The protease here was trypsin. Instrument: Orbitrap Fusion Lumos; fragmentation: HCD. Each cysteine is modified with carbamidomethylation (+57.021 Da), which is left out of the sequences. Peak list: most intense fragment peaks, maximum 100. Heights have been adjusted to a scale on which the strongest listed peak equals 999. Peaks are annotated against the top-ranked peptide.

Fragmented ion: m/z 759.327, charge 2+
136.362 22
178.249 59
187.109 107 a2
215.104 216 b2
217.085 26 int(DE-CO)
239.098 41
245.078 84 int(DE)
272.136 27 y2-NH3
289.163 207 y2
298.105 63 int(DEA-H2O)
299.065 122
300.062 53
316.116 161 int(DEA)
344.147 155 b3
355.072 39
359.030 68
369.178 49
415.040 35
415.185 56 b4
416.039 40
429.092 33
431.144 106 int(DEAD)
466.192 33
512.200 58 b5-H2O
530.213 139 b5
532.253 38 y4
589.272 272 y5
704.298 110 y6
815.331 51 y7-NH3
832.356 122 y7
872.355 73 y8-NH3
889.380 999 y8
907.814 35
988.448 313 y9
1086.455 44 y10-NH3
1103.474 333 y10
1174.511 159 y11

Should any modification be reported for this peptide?
The answer is no.

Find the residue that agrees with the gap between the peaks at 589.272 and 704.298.
The spacing of 115.026 matches aspartate (D), whose residue mass is 115.027.

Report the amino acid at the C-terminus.
R, arginine.

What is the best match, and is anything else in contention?
VDEADVGQDGQDNR (confidence 0.99)

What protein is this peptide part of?
Regulator of chromosome condensation (ran-3, Q18211), residues 405 to 418.

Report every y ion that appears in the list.
y2, y4, y5, y6, y7, y8, y9, y10 and y11.

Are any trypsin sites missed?
No missed cleavages.

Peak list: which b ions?
b2, b3, b4 and b5.